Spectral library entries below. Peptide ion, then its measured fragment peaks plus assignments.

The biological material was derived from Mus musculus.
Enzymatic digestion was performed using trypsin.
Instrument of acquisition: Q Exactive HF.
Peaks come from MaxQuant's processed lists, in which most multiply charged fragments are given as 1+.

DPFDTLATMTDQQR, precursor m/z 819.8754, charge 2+
-----
(150.367, 5%)
(175.119, 18%) <y1+>
(175.897, 6%)
(185.092, 15%) <a2+>
(190.693, 7%)
(192.556, 6%)
(197.128, 7%)
(201.123, 13%)
(201.706, 7%)
(217.993, 7%)
(218.426, 10%)
(226.119, 8%)
(240.170, 15%)
(286.460, 9%)
(356.801, 9%)
(360.156, 26%) <b3+>
(370.192, 9%)
(431.236, 24%) <y3+>
(475.184, 25%) <b4+>
(558.219, 26%) <b5-H2O+>
(576.231, 24%) <b5+>
(646.734, 20%)
(879.401, 91%) <y7+>
(950.435, 100%) <y8+>
(964.586, 11%)
(1037.551, 20%)
(1039.713, 12%)
(1063.516, 53%) <y9+>
(1164.572, 14%) <y10+>
(1279.597, 13%) <y11+>
(1382.826, 11%)
(1394.805, 12%)
(1419.497, 20%)
-----
P(correct): 99%

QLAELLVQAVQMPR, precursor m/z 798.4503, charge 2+
-----
(149.023, 46%)
(167.034, 8%)
(175.119, 3%) <y1+>
(187.144, 3%)
(193.097, 21%)
(196.144, 6%)
(197.128, 9%)
(201.087, 18%) <int AE>
(214.155, 28%) <a2+>
(215.139, 5%) <int EL-CO>
(219.113, 3%)
(221.092, 26%)
(224.139, 10%) <b2-H2O+>
(225.123, 3%) <b2-NH3+>
(228.134, 3%) <int VQ>
(233.165, 8%)
(242.150, 13%) <b2+>
(243.134, 5%) <int EL>
(255.145, 6%) <y2-NH3+>
(268.166, 5%)
(272.172, 19%) <y2+>
(292.129, 41%)
(295.176, 11%) <b3-H2O+>
(296.160, 4%) <b3-NH3+>
(299.171, 3%) <int VQA>
(313.186, 15%) <b3+>
(314.171, 9%) <int LAE>
(333.176, 7%)
(403.211, 11%) <y3+>
(411.204, 7%)
(424.219, 9%) <b4-H2O+>
(425.202, 23%) <b4-NH3+>
(427.253, 3%) <int LAEL>
(439.196, 4%)
(442.230, 15%) <b4+>
(524.287, 7%)
(527.318, 3%) <a5+>
(531.270, 13%) <y4+>
(537.302, 5%) <b5-H2O+>
(538.286, 17%) <b5-NH3+>
(555.312, 5%) <b5+>
(630.339, 12%) <y5+>
(633.863, 2%)
(651.369, 5%) <b6-NH3+>
(665.256, 3%)
(668.396, 4%) <b6+>
(696.317, 21%)
(701.378, 24%) <y6+>
(767.358, 9%)
(829.434, 73%) <y7+>
(850.898, 4%)
(914.424, 23%)
(928.502, 100%) <y8+>
(1041.587, 76%) <y9+>
(1043.468, 46%)
(1131.589, 4%)
(1154.669, 43%) <y10+>
(1156.549, 39%)
(1283.715, 30%) <y11+>
(1303.620, 3%)
(1304.640, 5%)
(1354.749, 55%) <y12+>
(1577.885, 40%)
(1634.620, 4%)
-----
P(correct): 99%

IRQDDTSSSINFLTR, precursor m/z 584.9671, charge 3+
-----
(147.113, 6%)
(169.134, 6%)
(173.128, 12%) <int SI-CO>
(175.119, 16%) <y1+>
(183.113, 7%) <int SI-H2O>
(187.144, 10%) <int LT-CO>
(200.139, 4%)
(201.123, 25%) <int SI>
(203.091, 4%)
(215.139, 11%) <int LT>
(219.149, 5%)
(229.118, 36%)
(233.630, 7%)
(276.166, 11%) <y2+>
(288.202, 8%)
(296.196, 5%)
(299.139, 51%)
(327.134, 20%)
(369.199, 4%)
(389.250, 16%) <y3+>
(413.266, 8%)
(434.202, 8%)
(466.252, 22%)
(484.324, 4%)
(484.727, 5%)
(486.722, 5%) <b9-H2O++>
(488.283, 6%) <int INFL>
(513.278, 6%) <b4+>
(536.319, 27%) <y4+>
(537.289, 11%)
(555.362, 10%)
(559.319, 8%)
(628.306, 24%) <b5+>
(633.337, 8%) <y5-NH3+>
(646.351, 38%)
(650.362, 100%) <y5+>
(652.316, 23%)
(661.328, 4%)
(711.342, 7%) <b6-H2O+>
(729.350, 24%) <b6+>
(741.461, 8%)
(744.461, 6%)
(759.437, 11%)
(763.445, 22%) <y6+>
(765.398, 22%)
(798.374, 20%) <b7-H2O+>
(816.385, 15%) <b7+>
(827.352, 78%)
(833.377, 7%)
(842.511, 22%)
(850.478, 27%) <y7+>
(878.482, 5%)
(885.405, 9%) <b8-H2O+>
(903.417, 5%) <b8+>
(937.511, 24%) <y8+>
(940.445, 11%)
(940.582, 56%)
(954.428, 6%)
(972.439, 29%) <b9-H2O+>
(979.532, 6%)
(990.447, 23%) <b9+>
(996.444, 7%)
(1078.602, 4%)
(1167.745, 4%)
-----
P(correct): 99%

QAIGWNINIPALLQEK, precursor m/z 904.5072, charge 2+
-----
(147.113, 2%) <y1+>
(154.097, 1%)
(155.081, 3%)
(159.092, 12%) <Imm-W>
(172.108, 8%) <a2+>
(182.093, 2%) <b2-H2O+>
(183.076, 2%) <b2-NH3+>
(200.103, 19%) <b2+>
(216.098, 2%)
(216.113, 2%) <int GW-CO>
(228.134, 2%) <int NI>
(244.108, 7%) <int GW>
(258.108, 1%) <int QE>
(258.145, 2%) <y2-H2O+>
(276.155, 7%) <y2+>
(282.181, 2%) <int IPA>
(295.176, 1%) <b3-H2O+>
(296.160, 6%) <b3-NH3+>
(313.187, 17%) <b3+>
(315.164, 1%)
(342.178, 2%) <int NIN>
(352.198, 1%) <b4-H2O+>
(353.181, 5%) <b4-NH3+>
(358.151, 7%) <int GWN>
(370.208, 2%) <b4+>
(386.203, 8%) <y3-H2O+>
(387.188, 3%) <y3-NH3+>
(395.263, 1%) <int IPAL>
(404.214, 7%) <y3+>
(471.235, 3%) <int IGWN>
(499.574, 1%)
(511.266, 5%)
(517.299, 15%) <y4+>
(523.324, 3%) <int PALLQ>
(528.294, 1%)
(539.260, 7%) <b5-NH3+>
(622.395, 1%)
(630.381, 7%) <y5+>
(653.304, 5%) <b6-NH3+>
(673.844, 1%)
(698.361, 3%)
(739.413, 1%) <y13-H2O++>
(766.388, 8%) <b7-NH3+>
(798.472, 100%) <y7+>
(849.519, 2%)
(887.487, 1%)
(911.554, 8%) <y8+>
(992.525, 2%) <b9-H2O+>
(993.524, 3%) <b9-NH3+>
(994.524, 5%)
(1010.544, 3%) <b9+>
(1025.599, 37%) <y9+>
(1138.683, 21%) <y10+>
(1165.543, 1%)
(1252.726, 30%) <y11+>
(1363.939, 1%)
(1381.500, 2%)
(1406.337, 2%)
(1438.810, 9%) <y12+>
(1471.621, 1%)
(1495.833, 29%) <y13+>
(1570.869, 2%)
(1789.990, 34%)
(1808.340, 2%)
-----
P(correct): 99%

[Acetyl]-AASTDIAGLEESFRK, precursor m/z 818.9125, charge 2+
-----
(173.129, 4%)
(175.119, 1%)
(185.092, 10%) <b2+>
(201.123, 4%)
(216.098, 1%)
(240.171, 2%)
(250.093, 4%)
(254.113, 6%) <b3-H2O+>
(272.124, 9%) <b3+>
(286.102, 2%) <int STD-H2O>
(304.114, 7%) <int STD>
(337.150, 3%)
(355.161, 13%) <b4-H2O+>
(357.140, 2%)
(375.150, 8%) <int ASTD>
(416.225, 1%)
(452.177, 2%)
(470.188, 17%) <b5-H2O+>
(488.200, 18%) <b5+>
(509.754, 4%)
(537.314, 3%) <y4+>
(601.282, 9%) <b6+>
(632.828, 2%) <y11++>
(646.735, 1%)
(666.355, 6%) <y5+>
(672.320, 2%) <b7+>
(725.417, 1%)
(762.390, 2%) <y14++>
(795.399, 11%) <y6+>
(837.412, 2%)
(882.478, 3%)
(948.504, 1%)
(964.576, 4%)
(965.504, 49%) <y8+>
(982.955, 1%)
(1024.556, 2%)
(1036.541, 53%) <y9+>
(1149.626, 18%) <y10+>
(1151.617, 1%)
(1189.830, 1%)
(1264.649, 14%) <y11+>
(1365.698, 16%) <y12+>
(1367.713, 2%)
(1452.725, 5%) <y13+>
(1516.814, 14%)
(1618.811, 7%)
(1636.818, 100%) <prec+>
-----
P(correct): 99%